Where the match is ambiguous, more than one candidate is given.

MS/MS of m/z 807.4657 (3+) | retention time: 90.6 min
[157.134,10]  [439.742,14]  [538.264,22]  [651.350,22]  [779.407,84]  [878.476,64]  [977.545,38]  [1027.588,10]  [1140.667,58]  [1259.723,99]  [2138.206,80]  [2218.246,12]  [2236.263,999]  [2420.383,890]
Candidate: ALPPGSQALQVVPDLSKKVASTLT
Estimated probability: 60%
Neutral mass: 2419.375 Da
Assignments: {"1259.723": "y(12)", "2236.263": "y(22)", "651.350": "b(7)", "2218.246": "y(22)-H2O", "157.134": "a(2)", "2420.383": "p", "538.264": "int PPGSQA"}

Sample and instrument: Derived from Homo sapiens. The sample: run type: fraction series; strain: SK-N-MC expressing HLA-A*02:01; material: cells; health: Ewing sarcoma; treatment: untreated; extract: HLA class I peptides (bb7.2 immunoprecipitation); fraction: 2. Digestion: none; peptides measured without protease treatment. The measurements were made on Orbitrap Fusion.